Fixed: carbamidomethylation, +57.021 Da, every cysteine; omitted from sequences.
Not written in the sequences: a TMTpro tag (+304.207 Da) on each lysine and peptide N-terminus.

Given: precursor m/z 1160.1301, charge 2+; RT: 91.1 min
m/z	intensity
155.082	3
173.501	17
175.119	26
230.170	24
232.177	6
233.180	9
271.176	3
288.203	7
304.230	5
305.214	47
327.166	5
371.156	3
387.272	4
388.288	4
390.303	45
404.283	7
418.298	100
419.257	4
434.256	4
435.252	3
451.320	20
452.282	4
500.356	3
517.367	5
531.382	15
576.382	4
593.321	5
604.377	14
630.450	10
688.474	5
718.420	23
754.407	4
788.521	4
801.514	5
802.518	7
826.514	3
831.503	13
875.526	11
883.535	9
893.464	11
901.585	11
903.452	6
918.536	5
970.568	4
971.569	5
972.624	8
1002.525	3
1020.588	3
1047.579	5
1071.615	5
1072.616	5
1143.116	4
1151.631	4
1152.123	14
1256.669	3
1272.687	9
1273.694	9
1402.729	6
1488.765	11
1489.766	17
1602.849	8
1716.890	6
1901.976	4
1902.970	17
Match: IWNLSENSTSGPTQLVLR
Match probability: 99%
Modifications: only the fixed ones | Matched intensity: 59% | Bond coverage: 14 of 17 | Protein match: F-box-like/WD repeat-containing protein TBL1XR1 (Tbl1xr1, A6IHE1) | Organism: Rattus norvegicus
Annotation: 175.119 y1, 288.203 y2, 387.272 y3, 500.356 y4, 826.514 y7, 883.535 y8, 970.568 y9, 1071.615 y10, 1272.687 y12, 1488.765 y14, 1901.976 y17, 418.298 b1, 604.377 b2, 718.420 b3, 831.503 b4, 918.536 b5, 1047.579 b6, 271.176 y2-17, 390.303 a1, 576.382 a2, 1151.631 parent-17^2+, 155.082 int GP, 327.166 int PTQ, 305.214 cleaved tag, 971.569 y9 isotope, 1072.616 y10 isotope, 1273.694 y12 isotope, 1489.766 y14 isotope

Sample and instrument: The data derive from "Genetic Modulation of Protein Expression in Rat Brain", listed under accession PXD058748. The origin of the sample is Rattus norvegicus. The sample: material: whole brain. Digestion was done with trypsin. The instrument was Orbitrap Fusion, and the fragmentation method was HCD.